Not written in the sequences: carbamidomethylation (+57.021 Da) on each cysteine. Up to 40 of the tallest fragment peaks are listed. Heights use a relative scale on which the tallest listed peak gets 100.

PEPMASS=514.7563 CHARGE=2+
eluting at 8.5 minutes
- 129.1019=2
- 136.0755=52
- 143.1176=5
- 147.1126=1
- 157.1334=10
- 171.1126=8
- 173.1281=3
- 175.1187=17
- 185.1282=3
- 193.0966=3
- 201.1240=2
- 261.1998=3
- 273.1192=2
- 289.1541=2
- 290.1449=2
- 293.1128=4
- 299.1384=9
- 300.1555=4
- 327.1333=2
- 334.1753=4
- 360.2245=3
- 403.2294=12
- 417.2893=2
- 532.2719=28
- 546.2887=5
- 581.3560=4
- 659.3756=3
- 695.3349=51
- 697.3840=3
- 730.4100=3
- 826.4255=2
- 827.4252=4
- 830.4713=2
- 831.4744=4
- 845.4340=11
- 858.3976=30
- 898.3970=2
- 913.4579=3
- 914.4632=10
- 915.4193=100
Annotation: y1 +R = 175.1187, y2 +D = 290.1449, y3 +I = 403.2294, y4 +E = 532.2719, y5 +Y = 695.3349, y6 +Y = 858.3976, y7 +G = 915.4193, b2 +IG = 171.1126, b3 +Y = 334.1753, y2-NH3 = 273.1192, y7-NH3 = 898.3970, a2 = 143.1176, YE internal = 293.1128, YY-CO internal = 299.1384, YY internal = 327.1333, Y immonium = 136.0755
Suggested sequence: IGYYEIDR
Estimated confidence: firm
Runners-up: n/a
Precursor mass error: +0.6 ppm; Intensity explained: 78%; Cleavages seen: 7 of 7; Neutral mass: 1027.498 Da

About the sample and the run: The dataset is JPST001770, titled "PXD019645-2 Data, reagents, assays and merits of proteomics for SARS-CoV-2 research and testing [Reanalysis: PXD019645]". Enzymatic digestion was performed using trypsin. Tandem mass spectra were obtained on Orbitrap Fusion Lumos.